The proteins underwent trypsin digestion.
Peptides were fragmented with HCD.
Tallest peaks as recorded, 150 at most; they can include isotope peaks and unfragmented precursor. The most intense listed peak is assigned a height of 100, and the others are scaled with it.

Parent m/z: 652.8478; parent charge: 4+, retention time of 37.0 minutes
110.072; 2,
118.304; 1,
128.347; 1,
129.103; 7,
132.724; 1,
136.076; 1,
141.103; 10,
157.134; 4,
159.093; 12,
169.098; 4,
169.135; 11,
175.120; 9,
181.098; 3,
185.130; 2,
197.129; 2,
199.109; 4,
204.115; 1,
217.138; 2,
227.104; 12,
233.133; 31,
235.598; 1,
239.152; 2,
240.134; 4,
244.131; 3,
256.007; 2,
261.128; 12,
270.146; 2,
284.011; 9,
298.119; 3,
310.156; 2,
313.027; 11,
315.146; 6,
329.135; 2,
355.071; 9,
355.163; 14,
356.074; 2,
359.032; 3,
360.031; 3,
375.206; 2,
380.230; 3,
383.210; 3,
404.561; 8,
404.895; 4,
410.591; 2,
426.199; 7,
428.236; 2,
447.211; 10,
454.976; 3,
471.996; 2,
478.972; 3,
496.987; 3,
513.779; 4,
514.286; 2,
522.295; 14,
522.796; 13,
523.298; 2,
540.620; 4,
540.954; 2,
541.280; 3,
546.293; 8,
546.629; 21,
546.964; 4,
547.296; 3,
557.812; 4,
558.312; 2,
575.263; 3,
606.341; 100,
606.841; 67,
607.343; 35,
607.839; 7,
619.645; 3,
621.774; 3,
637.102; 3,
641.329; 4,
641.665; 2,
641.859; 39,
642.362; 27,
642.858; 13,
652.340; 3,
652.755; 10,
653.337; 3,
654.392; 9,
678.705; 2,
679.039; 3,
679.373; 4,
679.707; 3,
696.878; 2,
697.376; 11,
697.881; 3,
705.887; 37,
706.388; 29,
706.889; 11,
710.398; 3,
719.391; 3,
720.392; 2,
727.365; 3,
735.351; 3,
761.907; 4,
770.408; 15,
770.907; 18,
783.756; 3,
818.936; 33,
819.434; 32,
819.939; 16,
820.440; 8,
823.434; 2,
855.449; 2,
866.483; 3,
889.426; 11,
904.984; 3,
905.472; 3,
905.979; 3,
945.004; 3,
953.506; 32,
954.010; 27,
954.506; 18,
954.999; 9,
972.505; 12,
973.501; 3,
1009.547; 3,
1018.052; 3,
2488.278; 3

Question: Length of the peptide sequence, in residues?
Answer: The peptide is 23 residues long.

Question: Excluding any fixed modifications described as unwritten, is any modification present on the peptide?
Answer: Yes (oxidation on M1).

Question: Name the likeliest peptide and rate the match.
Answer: M(ox)LWQKPTAPEQAPAPARPYQGVR
How sure: very strong
Next best: none

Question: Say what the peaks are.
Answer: 136.076 (Imm-Y); 141.103 (int AP-CO); 159.093 (Imm-W); 169.098 (int AP); 175.120 (y1+); 181.098 (int PT-H2O); 197.129 (b2-CH4SO+); 199.109 (int PT); 227.104 (int PE); 233.133 (a2+); 240.134 (int APA); 261.128 (b2+); 270.146 (int PTA); 315.146 (int WQ); 355.163 (int PEQ); 383.210 (b3-CH4SO+); 404.561 (y11+++); 404.895 (y11+++ 13C); 426.199 (int APEQ); 428.236 (y12+++); 447.211 (b3+); 513.779 (y9-NH3++); 522.295 (y9++); 522.796 (y9++ 13C); 523.298 (y9++ 13C2); 546.293 (y15+++); 557.812 (y10++); 558.312 (y10++ 13C); 575.263 (b4+); 606.341 (y11++); 606.841 (y11++ 13C); 607.343 (y11++ 13C2); 607.839 (y11++ 13C3); 641.859 (y12++); 642.362 (y12++ 13C); 642.858 (y12++ 13C2); 678.705 (y19+++); 679.039 (y19+++ 13C); 679.373 (y19+++ 13C2); 679.707 (y19+++ 13C3); 697.376 (y13-NH3++); 697.881 (y13-NH3++ 13C); 705.887 (y13++); 706.388 (y13++ 13C); 706.889 (y13++ 13C2); 719.391 (y6+); 720.392 (y6+ 13C); 761.907 (y14-NH3++); 770.408 (y14++); 770.907 (y14++ 13C); 818.936 (y15++); 819.434 (y15++ 13C); 819.939 (y15++ 13C2); 820.440 (y15++ 13C3); 904.984 (y17++); 945.004 (y18-NH3++); 953.506 (y18++); 954.010 (y18++ 13C); 954.506 (y18++ 13C2); 954.999 (y18++ 13C3); 972.505 (b8+); 973.501 (b8+ 13C)

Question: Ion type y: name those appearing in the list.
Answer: y1, y6, y9, y10, y11, y12, y13, y14, y15, y17, y18 and y19.

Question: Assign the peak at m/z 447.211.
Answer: mz=447.211; ion=b3+; description=the first 3 residues (MLW), charge 1+

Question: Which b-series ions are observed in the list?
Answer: b2, b3, b4 and b8.